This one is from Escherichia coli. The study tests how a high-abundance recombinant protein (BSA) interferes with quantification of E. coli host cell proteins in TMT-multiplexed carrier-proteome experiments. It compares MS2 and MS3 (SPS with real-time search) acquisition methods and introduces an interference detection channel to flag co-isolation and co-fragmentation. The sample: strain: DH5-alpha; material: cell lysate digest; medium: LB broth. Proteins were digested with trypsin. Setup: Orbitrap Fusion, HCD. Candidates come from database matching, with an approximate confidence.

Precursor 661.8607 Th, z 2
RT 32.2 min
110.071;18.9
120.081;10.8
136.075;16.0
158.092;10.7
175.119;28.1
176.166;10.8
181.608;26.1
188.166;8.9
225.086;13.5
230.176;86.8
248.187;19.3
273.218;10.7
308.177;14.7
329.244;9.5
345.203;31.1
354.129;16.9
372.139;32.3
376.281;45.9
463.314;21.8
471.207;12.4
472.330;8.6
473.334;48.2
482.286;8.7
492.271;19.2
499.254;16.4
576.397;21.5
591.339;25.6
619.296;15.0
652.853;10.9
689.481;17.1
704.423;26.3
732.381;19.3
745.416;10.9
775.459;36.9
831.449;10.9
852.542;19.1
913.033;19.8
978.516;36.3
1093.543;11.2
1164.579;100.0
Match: (+229.16)-DFVLAMGQGR
Match probability: 99%
Other contenders: none in contention
Mods: a TMT 6/10/11-plex tag on the N-terminus | Elemental formula: C55[13C]4H96N15[15N]O16S | Monoisotopic mass: 1321.7015 Da | Mass error: +4.0 ppm | Explained intensity: 30% | Backbone bonds with an ion: 6 of 9 | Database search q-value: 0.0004 | Species: Escherichia coli | Termini: one end was not made by the enzyme | Order not fixed by the main ion series: M6-G9
Fragment assignments:
- imm. F, 120.081
- y1-NH3, 158.092
- y1, 175.119
- b1, 345.203
- b2, 492.271
- b3, 591.339
- y6, 619.296
- parent-H2O^2, 652.853
- b4, 704.423
- y7, 732.381
- b5, 775.459
- y8, 831.449
- y9, 978.516